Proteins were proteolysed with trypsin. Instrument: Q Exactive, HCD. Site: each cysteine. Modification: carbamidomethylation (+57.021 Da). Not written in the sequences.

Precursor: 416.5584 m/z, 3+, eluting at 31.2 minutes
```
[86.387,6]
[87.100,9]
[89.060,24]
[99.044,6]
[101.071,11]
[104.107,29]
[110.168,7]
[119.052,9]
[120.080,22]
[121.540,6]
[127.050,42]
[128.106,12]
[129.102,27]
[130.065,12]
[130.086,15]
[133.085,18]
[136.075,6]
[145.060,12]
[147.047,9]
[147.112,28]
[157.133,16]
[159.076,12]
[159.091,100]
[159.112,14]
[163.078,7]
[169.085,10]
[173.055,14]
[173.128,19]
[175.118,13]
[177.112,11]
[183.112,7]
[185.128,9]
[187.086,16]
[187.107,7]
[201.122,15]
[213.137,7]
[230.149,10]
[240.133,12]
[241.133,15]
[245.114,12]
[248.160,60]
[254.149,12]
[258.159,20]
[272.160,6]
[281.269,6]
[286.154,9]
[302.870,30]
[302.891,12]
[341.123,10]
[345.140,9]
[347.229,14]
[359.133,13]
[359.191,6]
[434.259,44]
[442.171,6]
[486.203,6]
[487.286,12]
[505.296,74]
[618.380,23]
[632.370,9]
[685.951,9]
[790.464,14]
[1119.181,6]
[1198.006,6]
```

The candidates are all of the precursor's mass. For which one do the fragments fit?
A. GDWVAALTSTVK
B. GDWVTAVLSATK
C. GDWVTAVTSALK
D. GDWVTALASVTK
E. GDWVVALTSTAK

Option D, GDWVTALASVTK.

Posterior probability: 0.99
Annotated peaks: y(1)-18 = 129.102, y(1)-17 = 130.086, a(2) = 145.060, y(1) = 147.112, int AL-28 = 157.133, int AS = 159.076, immonium W = 159.091, int SV-28 = 159.112, b(2) = 173.055, int VT-28 = 173.128, int VT-18 = 183.112, int AL = 185.128, int SV = 187.107, int VT = 201.122, y(2)-18 = 230.149, y(2) = 248.160, int VTA-18 = 254.149, int WV-28 = 258.159, int VTA = 272.160, int WV = 286.154, b(3)-18 = 341.123, y(3) = 347.229, b(3) = 359.133, int ASVT = 359.191, y(4) = 434.259, y(5)-18 = 487.286, y(5) = 505.296, y(6) = 618.380, y(8) = 790.464